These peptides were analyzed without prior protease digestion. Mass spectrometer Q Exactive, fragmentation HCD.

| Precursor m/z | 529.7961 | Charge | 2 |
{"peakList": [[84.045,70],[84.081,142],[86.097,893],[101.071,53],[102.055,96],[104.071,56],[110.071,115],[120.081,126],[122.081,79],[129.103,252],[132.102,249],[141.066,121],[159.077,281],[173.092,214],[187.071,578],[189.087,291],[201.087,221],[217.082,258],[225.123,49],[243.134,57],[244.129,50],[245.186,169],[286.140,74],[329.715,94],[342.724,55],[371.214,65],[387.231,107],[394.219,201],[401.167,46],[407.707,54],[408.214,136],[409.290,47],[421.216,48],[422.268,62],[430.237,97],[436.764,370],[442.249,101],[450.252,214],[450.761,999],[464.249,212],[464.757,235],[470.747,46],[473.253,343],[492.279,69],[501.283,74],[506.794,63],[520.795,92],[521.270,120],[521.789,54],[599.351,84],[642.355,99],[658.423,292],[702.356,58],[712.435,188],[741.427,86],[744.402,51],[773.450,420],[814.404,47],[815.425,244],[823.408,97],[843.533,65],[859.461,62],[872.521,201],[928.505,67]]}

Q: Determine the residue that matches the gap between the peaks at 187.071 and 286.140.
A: The observed gap, 99.069, agrees with the residue mass of valine (V), 99.068.

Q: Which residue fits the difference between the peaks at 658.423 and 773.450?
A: Subtraction gives 115.027, which matches the residue mass of aspartate (D) (115.027).

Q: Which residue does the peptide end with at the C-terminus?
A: L/I = leucine or isoleucine.

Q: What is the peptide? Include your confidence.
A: GEVDKRELI
Confidence: high

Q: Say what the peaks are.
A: 132.102 -> y1; 245.186 -> y2; 658.423 -> y5; 329.715 -> y5 2+; 773.450 -> y6; 387.231 -> y6 2+; 872.521 -> y7; 436.764 -> y7 2+; 501.283 -> y8 2+; 187.071 -> b2; 286.140 -> b3; 401.167 -> b4; 814.404 -> b7; 407.707 -> b7 2+; 464.249 -> b8 2+; 492.279 -> y8-H2O 2+; 159.077 -> a2; 520.795 -> precursor-H2O 2+; 225.123 -> internal-EL-H2O; 243.134 -> internal-EL; 244.129 -> internal-DK; 84.045 -> E-H2O immonium; 84.081 -> K-NH3 immonium; 86.097 -> L/I immonium; 102.055 -> E immonium